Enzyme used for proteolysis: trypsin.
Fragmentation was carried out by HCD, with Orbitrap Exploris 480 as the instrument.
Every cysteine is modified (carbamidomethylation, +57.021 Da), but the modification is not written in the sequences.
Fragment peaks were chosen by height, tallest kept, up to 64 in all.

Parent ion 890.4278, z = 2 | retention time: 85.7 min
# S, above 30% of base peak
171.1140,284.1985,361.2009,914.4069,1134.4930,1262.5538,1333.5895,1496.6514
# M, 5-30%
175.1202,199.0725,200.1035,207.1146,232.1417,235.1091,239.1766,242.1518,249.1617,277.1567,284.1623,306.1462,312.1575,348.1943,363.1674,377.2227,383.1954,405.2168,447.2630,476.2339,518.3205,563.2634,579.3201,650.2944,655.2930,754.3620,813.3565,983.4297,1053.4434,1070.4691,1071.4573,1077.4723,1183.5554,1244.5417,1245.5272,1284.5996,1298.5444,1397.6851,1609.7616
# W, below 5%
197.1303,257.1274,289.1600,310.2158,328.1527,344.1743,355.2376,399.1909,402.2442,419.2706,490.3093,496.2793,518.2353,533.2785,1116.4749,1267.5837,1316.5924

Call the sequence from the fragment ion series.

The 2+ precursor at m/z 890.4278 corresponds to a neutral mass of 1778.841 Da.

Here is the y series, read from the C-terminus and starting from water plus a proton (19.018):
y1 175.1202: +156.1024 = R
y2 361.2009: +186.0807 = W
y4 563.2634: +202.0625 = a gap, perhaps A + M, or D + S
y5 650.2944: +87.0310 = S
y6 813.3565: +163.0621 = Y
y7 914.4069: +101.0504 = T
y8 1077.4723: +163.0654 = Y
y9 1134.4930: +57.0207 = G
y10 1262.5538: +128.0608 = Q
y11 1333.5895: +71.0357 = A
y12 1496.6514: +163.0619 = Y
Delta mass, final y ion to intact peptide (MH+): 283.20 = a gap (residues unknown)

Reading from the N-terminal end, the b series starts at a proton (1.007):
b2 171.1140: +170.1067 = a gap, perhaps A + V, or G + L/I
b3 284.1985: +113.0845 = L/I
b4 447.2630: +163.0645 = Y

Combined: <gap 170.1067>LYAQGYTYS<gap 202.0625>WR. These steps give only the mass of each gap. Leu and Ile weigh the same, so both are written L.

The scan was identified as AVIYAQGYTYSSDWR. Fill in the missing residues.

170.1067 Da is AV, whose residues add up to 170.106.
202.0625 Da is SD, whose residues add up to 202.059.
The peptide's calculated mass is 1778.826 Da.

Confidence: firm, 99%
Explained peaks: b2 171.1140; y1 175.1202; internal-AQ 200.1035; internal-YA-CO 207.1146; internal-YA 235.1091; internal-IY-CO 249.1617; internal-AQG 257.1274; internal-IY 277.1567; b3 284.1985; y2-NH3 344.1743; internal-IYA 348.1943; y2 361.2009; internal-YAQ 363.1674; a4 419.2706; b4 447.2630; y4 563.2634; y5 650.2944; y6 813.3565; y7 914.4069; y8 1077.4723; y9-H2O 1116.4749; y9 1134.4930; y10-H2O 1244.5417; y10-NH3 1245.5272; y10 1262.5538; y11 1333.5895; y12 1496.6514